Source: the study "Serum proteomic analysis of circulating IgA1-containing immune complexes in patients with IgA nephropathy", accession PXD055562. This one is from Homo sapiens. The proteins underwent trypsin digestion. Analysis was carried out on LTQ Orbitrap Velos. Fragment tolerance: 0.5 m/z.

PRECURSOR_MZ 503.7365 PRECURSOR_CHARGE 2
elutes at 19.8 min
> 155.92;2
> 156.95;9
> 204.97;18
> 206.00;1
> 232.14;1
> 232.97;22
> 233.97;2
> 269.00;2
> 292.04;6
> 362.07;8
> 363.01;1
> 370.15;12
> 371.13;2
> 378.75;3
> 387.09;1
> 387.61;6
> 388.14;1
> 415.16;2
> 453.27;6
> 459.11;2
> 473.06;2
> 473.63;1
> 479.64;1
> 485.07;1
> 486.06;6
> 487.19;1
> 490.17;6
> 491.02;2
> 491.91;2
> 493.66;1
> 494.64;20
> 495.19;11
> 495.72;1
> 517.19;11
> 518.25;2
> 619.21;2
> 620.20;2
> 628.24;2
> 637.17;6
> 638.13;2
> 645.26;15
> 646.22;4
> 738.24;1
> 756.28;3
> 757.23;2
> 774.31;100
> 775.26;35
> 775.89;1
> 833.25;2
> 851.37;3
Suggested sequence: TMEQFTIH
Confidence: confident, 99%
Elemental formula: C44H67N11O14S
Theoretical neutral mass: 1005.4590 Da
Mass error: -0.5 ppm
Share of listed intensity explained: 81%
Bond coverage: 7 of 7
Protein's organism: Homo sapiens
Cleavage: one end was not made by the enzyme
Order taken from the database: none
Peaks accounted for:
- a2+, 204.97
- b2+, 232.97
- y2+, 269.00
- b3+, 362.07
- b3+ iso1, 363.01
- y3+, 370.15
- y3+ iso1, 371.13
- y6-H2O++, 378.75
- y6++, 387.61
- y7++, 453.27
- b4+, 490.17
- b4+ iso1, 491.02
- parent-H2O++, 494.64
- y4+, 517.19
- y4+ iso1, 518.25
- b5+, 637.17
- b5+ iso1, 638.13
- y5+, 645.26
- y5+ iso1, 646.22
- y6-H2O+, 756.28
- y6+, 774.31
- y6+ iso1, 775.26
- b7+, 851.37